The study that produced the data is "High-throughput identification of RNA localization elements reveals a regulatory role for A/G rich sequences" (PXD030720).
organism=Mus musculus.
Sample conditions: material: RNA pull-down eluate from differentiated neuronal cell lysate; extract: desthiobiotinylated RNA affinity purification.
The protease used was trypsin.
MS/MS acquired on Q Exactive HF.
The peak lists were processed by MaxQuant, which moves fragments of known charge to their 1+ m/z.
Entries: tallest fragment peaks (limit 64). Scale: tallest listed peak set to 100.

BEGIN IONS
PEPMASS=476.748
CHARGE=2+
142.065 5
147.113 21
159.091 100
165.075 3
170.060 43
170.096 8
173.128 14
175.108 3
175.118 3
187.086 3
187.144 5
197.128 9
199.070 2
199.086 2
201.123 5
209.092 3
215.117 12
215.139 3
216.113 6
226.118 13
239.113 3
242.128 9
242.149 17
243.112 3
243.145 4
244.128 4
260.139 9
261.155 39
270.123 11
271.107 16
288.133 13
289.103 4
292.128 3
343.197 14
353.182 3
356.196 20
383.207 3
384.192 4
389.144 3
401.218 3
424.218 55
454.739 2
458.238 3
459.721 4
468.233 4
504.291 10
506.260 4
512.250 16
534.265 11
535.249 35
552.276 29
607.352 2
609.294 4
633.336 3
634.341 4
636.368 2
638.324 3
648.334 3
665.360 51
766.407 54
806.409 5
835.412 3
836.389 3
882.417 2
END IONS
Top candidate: WTIQYNK, probability 0.99
Monoisotopic mass: 951.4814 Da | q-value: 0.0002 | Taxon: Mus musculus | Order not fixed by the main ion series: none
What each peak is:
- y1, 147.113
- immonium W, 159.091
- int(TI-CO), 187.144
- int(TI-H2O), 197.128
- int(TI), 215.139
- int(IQ), 242.149
- y2-H2O, 243.145
- y2-NH3, 244.128
- a2, 260.139
- y2, 261.155
- b2-H2O, 270.123
- b2, 288.133
- int(QY), 292.128
- int(TIQ), 343.197
- b3-H2O, 383.207
- b3, 401.218
- y3, 424.218
- precursor-NH3(2+), 468.233
- int(TIQY), 506.260
- b4-NH3, 512.250
- y4-H2O, 534.265
- y4-NH3, 535.249
- y4, 552.276
- y5-NH3, 648.334
- y5, 665.360
- y6, 766.407